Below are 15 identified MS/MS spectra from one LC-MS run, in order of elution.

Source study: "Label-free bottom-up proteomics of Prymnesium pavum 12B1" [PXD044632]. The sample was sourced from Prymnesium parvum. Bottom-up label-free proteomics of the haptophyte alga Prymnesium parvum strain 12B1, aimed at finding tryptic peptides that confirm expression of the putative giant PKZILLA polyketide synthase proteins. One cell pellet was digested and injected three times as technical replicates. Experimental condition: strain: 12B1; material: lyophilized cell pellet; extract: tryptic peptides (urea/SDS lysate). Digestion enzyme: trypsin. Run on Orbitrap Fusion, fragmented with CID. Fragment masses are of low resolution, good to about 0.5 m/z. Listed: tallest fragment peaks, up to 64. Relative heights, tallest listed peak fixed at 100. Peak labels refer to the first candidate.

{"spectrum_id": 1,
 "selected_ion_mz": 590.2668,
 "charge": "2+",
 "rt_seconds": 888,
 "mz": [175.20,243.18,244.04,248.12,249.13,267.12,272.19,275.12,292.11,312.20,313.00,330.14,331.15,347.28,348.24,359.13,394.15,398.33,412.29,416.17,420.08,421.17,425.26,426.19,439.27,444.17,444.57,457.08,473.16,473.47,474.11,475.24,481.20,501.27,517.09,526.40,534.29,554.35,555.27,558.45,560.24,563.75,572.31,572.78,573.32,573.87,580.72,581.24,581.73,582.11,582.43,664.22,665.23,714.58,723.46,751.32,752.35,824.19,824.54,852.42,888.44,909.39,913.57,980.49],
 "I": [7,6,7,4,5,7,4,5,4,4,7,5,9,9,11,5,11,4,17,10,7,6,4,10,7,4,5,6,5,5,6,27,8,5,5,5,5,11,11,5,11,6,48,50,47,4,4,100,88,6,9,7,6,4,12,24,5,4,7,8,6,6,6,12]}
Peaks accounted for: a3 = 243.18, y3-H2O = 331.15, b5-NH3 = 412.29, b7-H2O = 555.27, parent-H2O 2+ = 581.24, y6 = 664.22, y7 = 751.32, y7 isotope = 752.35, y8 = 852.42, y9 = 909.39, y10 = 980.49
Likeliest peptide: QAAGTSGEEAMK (confidence 98%)

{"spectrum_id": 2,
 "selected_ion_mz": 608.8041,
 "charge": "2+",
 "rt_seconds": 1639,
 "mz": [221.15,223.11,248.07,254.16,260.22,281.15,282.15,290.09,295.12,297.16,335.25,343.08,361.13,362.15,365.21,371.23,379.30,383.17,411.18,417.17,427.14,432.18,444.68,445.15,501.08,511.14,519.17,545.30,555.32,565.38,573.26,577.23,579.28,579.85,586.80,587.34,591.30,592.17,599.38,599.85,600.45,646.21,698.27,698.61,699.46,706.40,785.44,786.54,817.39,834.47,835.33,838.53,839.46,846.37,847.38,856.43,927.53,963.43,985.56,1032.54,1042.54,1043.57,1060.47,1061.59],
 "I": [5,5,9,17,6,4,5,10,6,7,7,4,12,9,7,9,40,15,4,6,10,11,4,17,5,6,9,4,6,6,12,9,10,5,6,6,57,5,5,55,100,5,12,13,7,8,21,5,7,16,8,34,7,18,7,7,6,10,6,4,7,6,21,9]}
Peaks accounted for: b2 = 254.16, y3-H2O = 361.13, b3-H2O = 365.21, y3 = 379.30, b3 = 383.17, b4 = 511.14, b5-NH3 or y5-H2O = 591.30, parent-H2O 2+ = 599.85, y6 = 706.40, y7-NH3 = 817.39, y7 = 834.47, y7 isotope = 835.33, b7 = 838.53, b7 isotope = 839.46, y8 = 963.43, b8 = 985.56, y9 = 1060.47, y9 isotope = 1061.59
Likeliest peptide: RPEQPTEFGR (confidence 99%)

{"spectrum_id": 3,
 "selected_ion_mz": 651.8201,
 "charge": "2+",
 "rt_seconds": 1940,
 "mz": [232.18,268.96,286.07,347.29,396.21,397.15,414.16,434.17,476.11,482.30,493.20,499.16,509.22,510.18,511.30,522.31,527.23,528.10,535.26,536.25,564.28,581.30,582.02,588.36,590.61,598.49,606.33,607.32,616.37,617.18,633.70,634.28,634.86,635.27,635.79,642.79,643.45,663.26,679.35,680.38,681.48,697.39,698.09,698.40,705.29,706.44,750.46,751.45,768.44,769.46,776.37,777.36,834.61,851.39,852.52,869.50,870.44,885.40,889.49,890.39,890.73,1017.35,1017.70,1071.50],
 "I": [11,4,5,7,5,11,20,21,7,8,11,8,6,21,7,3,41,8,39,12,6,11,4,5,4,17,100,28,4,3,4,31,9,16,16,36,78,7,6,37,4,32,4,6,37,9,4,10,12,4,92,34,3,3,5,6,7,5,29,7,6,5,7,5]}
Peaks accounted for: y2 = 232.18, b3 = 286.07, y3 = 347.29, b4-H2O = 396.21, b4-NH3 = 397.15, b4 = 414.16, y4 = 434.17, b5-H2O = 509.22, b5-NH3 = 510.18, b5-NH3 isotope = 511.30, b5 = 527.23, b5 isotope = 528.10, y5 = 535.26, y5 isotope = 536.25, b6-NH3 = 581.30, y6-H2O = 588.36, y6 = 606.33, y6 isotope = 607.32, parent-H2O 2+ = 642.79, b7-H2O = 679.35, b7-NH3 = 680.38, b7-NH3 isotope = 681.48, b7 = 697.39, y7 = 705.29, y7 isotope = 706.44, b8-H2O = 750.46, b8-NH3 = 751.45, b8 = 768.44, b8 isotope = 769.46, y8 = 776.37, y8 isotope = 777.36, b9-H2O = 851.39, b9-NH3 = 852.52, b9 = 869.50, y9 = 889.49, y9 isotope = 890.39, b11 = 1071.50
Likeliest peptide: NGNQIAVATSDGR (confidence 99%)

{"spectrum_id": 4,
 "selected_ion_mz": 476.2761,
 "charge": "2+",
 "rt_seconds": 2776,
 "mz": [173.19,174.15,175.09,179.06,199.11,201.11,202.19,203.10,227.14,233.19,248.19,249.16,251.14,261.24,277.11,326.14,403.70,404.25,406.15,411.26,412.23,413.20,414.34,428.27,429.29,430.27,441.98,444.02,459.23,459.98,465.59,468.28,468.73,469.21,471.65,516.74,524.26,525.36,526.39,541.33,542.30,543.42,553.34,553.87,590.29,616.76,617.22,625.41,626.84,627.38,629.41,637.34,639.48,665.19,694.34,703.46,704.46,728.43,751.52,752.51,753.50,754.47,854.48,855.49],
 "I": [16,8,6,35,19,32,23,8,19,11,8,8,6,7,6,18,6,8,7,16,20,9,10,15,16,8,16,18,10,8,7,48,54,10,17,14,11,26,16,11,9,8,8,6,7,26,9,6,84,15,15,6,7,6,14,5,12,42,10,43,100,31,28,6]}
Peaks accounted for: a2 = 173.19, b2 = 201.11, y2 = 248.19, y3 = 411.26, b4 = 428.27, y4 = 524.26, b5 = 541.33, y5 = 637.34, b6 = 704.46, y6 = 751.52
Likeliest peptide: VTNLIYTK (confidence 90%)

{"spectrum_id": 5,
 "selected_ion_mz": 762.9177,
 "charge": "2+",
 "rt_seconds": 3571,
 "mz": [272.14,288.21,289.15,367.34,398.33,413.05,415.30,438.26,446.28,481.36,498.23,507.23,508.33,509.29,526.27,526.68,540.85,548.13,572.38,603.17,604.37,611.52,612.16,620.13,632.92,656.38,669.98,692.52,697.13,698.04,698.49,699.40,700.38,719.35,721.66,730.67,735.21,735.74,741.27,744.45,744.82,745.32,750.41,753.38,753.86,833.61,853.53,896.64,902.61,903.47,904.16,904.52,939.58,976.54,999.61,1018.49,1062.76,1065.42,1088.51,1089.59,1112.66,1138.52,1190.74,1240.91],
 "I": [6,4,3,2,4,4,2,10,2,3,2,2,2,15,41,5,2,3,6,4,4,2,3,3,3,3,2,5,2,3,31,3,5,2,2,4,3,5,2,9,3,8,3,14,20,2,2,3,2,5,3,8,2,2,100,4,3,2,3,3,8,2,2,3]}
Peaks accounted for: y4-NH3 = 446.28, b6-H2O = 508.33, b6-NH3 = 509.29, b6 = 526.27, parent-H2O 2+ = 753.86, b9 = 833.61, b10-NH3 = 903.47, y10 = 999.61, b12 = 1062.76, y11 = 1112.66, b13 = 1190.74
Likeliest peptide: AAAAQLPPLSAAQTSK (confidence 99%)

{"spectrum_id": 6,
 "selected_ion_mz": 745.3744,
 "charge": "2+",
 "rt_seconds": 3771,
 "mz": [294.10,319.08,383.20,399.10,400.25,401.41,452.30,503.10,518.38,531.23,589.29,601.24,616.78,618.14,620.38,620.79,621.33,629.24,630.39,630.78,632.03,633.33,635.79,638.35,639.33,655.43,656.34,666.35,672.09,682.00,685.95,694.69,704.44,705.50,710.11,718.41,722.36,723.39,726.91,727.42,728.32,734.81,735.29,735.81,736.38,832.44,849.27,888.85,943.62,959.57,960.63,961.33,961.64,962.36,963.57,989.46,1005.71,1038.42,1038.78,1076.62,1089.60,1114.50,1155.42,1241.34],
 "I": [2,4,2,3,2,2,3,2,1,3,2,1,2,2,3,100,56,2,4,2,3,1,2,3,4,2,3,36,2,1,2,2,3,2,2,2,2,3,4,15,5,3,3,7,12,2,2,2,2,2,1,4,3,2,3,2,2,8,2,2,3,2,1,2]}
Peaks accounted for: a6 = 630.39, y11 2+ = 638.35, y6 = 704.44, y6 isotope = 705.50, parent-H2O 2+ = 736.38, y7 = 832.44, y8 = 961.64
Likeliest peptide: TIDAQEQDTSLLR (confidence 90%)

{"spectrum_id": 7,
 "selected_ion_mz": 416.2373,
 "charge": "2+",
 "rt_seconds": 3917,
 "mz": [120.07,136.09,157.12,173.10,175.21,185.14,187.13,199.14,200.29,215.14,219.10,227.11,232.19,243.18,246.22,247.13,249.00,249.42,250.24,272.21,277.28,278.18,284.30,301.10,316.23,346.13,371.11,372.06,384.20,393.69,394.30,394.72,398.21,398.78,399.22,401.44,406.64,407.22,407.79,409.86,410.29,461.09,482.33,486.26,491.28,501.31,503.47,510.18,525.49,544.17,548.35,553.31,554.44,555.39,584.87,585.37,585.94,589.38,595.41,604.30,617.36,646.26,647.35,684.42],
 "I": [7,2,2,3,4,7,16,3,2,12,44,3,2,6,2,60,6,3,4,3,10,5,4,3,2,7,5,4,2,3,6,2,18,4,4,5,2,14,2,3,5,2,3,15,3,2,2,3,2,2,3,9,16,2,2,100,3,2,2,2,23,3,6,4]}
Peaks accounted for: y1-H2O = 157.12, y1 = 175.21, a2 = 219.10, b2 = 247.13, y2 = 272.21, b3 = 346.13, y3 = 371.11, parent-H2O 2+ = 407.22, y4 = 486.26, y5 = 585.37, y6 = 684.42
Likeliest peptide: FVVDVPR (confidence 99%)

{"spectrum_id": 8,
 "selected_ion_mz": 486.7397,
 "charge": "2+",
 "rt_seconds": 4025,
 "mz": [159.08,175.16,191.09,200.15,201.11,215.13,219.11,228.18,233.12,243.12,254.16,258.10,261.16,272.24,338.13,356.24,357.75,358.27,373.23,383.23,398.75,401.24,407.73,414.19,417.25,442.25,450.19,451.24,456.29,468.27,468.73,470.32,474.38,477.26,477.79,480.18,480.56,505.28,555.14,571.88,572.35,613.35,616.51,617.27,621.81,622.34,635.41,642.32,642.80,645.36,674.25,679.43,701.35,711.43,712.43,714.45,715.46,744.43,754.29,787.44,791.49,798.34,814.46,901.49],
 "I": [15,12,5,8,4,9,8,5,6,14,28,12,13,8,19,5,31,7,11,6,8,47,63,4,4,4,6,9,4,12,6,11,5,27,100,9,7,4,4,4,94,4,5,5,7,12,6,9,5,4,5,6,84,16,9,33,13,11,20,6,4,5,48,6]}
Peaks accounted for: b2 = 159.08, y1 = 175.16, b3-H2O = 254.16, b3 = 272.24, y2 = 338.13, a4 = 373.23, b4-H2O = 383.23, y6-H2O 2+ = 398.75, b4 = 401.24, y6 2+ = 407.73, y7 2+ = 451.24, y3-NH3 = 468.27, b5-H2O = 470.32, parent-H2O 2+ = 477.79, y4 = 572.35, b6-H2O = 617.27, b6 = 635.41, y5 = 701.35, b7 = 798.34, y6 = 814.46, y7 = 901.49
Likeliest peptide: ASLESFYR (confidence 99%)

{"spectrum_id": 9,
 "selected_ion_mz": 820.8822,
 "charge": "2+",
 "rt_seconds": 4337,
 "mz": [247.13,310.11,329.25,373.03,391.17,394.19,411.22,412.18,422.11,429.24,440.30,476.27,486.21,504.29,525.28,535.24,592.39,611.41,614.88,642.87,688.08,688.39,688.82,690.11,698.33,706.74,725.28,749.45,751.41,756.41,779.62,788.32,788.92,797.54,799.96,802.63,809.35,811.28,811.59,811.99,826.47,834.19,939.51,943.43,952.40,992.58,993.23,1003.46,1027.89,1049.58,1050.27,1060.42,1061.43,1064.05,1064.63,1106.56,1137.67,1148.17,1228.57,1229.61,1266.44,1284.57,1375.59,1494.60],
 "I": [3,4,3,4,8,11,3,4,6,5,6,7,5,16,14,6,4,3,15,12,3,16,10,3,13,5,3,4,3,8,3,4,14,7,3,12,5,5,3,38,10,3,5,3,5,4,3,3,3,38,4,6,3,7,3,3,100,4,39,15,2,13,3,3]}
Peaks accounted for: a4 = 329.25, a5 = 476.27, b5-H2O = 486.21, b5 = 504.29, y4 = 535.24, y10 2+ = 642.87, y5 = 698.33, b8-H2O = 797.54, y6-NH3 = 809.35, parent-H2O 2+ = 811.99, y6 = 826.47, y7 = 939.51, b9 = 943.43, b10 = 1106.56, y9 = 1137.67, y10 = 1284.57, b13 = 1494.60
Likeliest peptide: IDGAM(ox)PTIQYC(cam)LDK (confidence 99%)

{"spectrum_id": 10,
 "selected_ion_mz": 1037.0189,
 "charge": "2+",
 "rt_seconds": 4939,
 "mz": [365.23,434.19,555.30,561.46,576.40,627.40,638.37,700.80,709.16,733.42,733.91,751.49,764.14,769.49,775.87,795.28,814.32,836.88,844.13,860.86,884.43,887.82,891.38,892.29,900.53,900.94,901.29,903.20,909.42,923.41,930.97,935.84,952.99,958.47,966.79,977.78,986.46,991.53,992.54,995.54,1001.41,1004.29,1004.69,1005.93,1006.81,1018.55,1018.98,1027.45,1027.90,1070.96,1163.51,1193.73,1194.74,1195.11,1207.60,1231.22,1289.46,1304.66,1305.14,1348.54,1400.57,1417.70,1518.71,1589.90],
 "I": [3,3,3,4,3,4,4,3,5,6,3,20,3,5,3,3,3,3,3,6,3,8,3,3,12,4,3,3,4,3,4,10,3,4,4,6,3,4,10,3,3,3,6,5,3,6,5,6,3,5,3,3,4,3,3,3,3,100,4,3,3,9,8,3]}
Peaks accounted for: b6 = 555.30, y5 = 627.40, b7-H2O = 638.37, b8-H2O = 751.49, b8 = 769.49, y7 = 884.43, y15 2+ = 900.53, y16 2+ = 935.84, y8-NH3 = 1027.45, y9 = 1207.60, y10 = 1304.66, y11 = 1417.70, y12 = 1518.71, y13 = 1589.90
Likeliest peptide: TTAPIATLPYC(cam)EQPNQLR (confidence 99%)

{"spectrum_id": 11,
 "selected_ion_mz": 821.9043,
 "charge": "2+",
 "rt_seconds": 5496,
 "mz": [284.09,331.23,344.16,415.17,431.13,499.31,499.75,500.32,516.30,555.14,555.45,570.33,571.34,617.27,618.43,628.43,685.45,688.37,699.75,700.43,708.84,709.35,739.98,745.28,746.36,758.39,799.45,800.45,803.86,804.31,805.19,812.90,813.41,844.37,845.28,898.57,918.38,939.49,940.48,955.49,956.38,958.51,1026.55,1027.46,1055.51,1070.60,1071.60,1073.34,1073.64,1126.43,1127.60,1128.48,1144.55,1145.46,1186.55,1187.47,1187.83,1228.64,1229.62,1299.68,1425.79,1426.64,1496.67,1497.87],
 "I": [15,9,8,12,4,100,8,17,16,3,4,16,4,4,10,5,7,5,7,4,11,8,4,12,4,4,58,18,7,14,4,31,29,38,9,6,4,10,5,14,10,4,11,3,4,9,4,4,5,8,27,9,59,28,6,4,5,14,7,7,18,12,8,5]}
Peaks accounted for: b3 = 344.16, y3 = 431.13, b5 = 617.27, y11 2+ = 699.75, parent-H2O 2+ = 812.90, y7 = 939.49, y7 isotope = 940.48, y8 = 1026.55, y8 isotope = 1027.46, y9 = 1186.55, y9 isotope = 1187.47, y10 = 1299.68
Likeliest peptide: MLVLC(cam)SPTFYQQR (confidence 90%)

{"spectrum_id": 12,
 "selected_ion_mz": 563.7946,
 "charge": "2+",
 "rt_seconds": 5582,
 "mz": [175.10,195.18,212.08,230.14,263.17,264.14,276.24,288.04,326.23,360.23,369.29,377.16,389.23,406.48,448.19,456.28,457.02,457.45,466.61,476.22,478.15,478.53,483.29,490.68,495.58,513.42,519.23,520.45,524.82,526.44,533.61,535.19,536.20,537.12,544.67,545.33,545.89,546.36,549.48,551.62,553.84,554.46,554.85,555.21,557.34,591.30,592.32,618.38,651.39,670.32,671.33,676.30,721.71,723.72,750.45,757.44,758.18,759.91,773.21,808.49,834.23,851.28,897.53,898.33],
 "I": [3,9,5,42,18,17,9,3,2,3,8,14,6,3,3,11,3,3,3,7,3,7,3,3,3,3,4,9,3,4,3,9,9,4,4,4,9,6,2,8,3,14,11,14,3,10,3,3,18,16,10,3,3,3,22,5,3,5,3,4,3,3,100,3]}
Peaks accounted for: y1 = 175.10, b2-H2O = 212.08, b2 = 230.14, y2 = 276.24, y5 2+ = 326.23, b3-NH3 = 360.23, b3 = 377.16, y3 = 389.23, b4 = 476.22, parent-H2O 2+ = 554.85, b5 = 591.30, b5 isotope = 592.32, y5 = 651.39, y6 = 750.45, y7 = 897.53
Likeliest peptide: TQFVDFLTR (confidence 99%)

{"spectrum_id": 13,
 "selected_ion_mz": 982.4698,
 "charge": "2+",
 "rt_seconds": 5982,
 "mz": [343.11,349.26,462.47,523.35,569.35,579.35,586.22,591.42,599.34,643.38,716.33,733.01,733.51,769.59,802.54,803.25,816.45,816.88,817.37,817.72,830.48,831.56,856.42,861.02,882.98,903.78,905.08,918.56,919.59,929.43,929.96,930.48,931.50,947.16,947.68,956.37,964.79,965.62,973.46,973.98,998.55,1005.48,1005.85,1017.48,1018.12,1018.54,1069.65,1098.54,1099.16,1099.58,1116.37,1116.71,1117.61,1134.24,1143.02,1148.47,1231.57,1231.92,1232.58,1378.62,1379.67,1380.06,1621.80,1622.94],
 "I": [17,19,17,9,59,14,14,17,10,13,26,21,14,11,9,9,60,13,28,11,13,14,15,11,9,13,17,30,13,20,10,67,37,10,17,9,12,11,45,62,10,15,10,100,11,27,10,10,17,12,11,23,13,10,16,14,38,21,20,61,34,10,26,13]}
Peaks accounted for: b3 = 343.11, y3 = 349.26, y4 = 462.47, b5-NH3 = 569.35, b5 = 586.22, y5 = 591.42, b6-NH3 = 716.33, b6 = 733.51, y7 = 816.45, b7-H2O = 830.48, y15 2+ = 861.02, y16 2+ = 918.56, b8-H2O = 929.43, y8 = 930.48, y8 isotope = 931.50, parent-H2O 2+ = 973.46, y9 = 1017.48, y10-H2O = 1098.54, y10-NH3 = 1099.58, y10 = 1116.71, y10 isotope = 1117.61, b10 = 1148.47, y11 = 1231.57, y12 = 1378.62, y12 isotope = 1379.67, y14 = 1621.80, y14 isotope = 1622.94
Likeliest peptide: QDVGWFDVSNPQELTTK (confidence 99%)

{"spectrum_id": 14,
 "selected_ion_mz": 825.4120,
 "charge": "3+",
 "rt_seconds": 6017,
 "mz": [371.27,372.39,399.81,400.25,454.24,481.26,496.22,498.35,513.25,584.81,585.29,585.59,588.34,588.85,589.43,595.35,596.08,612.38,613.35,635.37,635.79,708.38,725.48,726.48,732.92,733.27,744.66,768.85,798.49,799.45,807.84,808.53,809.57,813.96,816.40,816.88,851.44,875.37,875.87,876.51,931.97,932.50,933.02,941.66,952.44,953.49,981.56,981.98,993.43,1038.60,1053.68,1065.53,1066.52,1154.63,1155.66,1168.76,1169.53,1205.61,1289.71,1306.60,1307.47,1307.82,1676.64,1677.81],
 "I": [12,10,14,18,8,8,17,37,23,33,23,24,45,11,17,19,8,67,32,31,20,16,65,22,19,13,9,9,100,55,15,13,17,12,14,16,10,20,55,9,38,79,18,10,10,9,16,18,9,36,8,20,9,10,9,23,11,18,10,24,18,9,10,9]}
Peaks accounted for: y7 2+ = 399.81, b4 = 400.25, b5-NH3 = 496.22, b5 = 513.25, y11 2+ = 584.81, y5 = 588.34, b6-NH3 = 595.35, b6 = 612.38, b6 isotope = 613.35, y12 2+ = 635.37, b7 = 725.48, b7 isotope = 726.48, y7 = 798.49, y7 isotope = 799.45, b8-H2O = 808.53, b8-NH3 = 809.57, y16 2+ = 875.87, y17 2+ = 931.97, b9 = 941.66, y18 2+ = 981.98, y11 = 1168.76, b11 = 1205.61, b12-NH3 = 1289.71, b12 = 1306.60, b12 isotope = 1307.47
Likeliest peptide: GDNILVLTDTYTPSGEPLPTNTR (confidence 90%)

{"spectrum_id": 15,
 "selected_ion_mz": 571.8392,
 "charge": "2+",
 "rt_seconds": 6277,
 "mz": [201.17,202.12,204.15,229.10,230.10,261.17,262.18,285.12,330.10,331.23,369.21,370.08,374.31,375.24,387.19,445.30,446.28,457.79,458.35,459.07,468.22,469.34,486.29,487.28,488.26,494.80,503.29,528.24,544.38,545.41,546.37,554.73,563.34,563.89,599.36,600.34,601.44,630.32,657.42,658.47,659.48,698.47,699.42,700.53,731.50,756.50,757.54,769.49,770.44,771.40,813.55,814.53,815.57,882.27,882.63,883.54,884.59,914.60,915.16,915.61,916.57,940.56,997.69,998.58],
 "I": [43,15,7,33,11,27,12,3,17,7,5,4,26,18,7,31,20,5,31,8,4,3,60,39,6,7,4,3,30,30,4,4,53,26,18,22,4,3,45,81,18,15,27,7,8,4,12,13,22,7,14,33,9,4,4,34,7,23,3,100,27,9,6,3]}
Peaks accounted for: a2 = 201.17, y2 = 204.15, b2 = 229.10, y3 = 261.17, b3 = 330.10, b4-H2O = 369.21, y4 = 374.31, b4 = 387.19, y5 = 445.30, y10 2+ = 457.79, b5-H2O = 468.22, b5 = 486.29, y6 = 544.38, parent-H2O 2+ = 563.34, b6 = 599.36, y7 = 657.42, b7 = 698.47, y8 = 756.50, b8 = 769.49, y9 = 813.55, b9 = 882.63, y10 = 914.60
Likeliest peptide: DITGVIVALGGK (confidence 99%)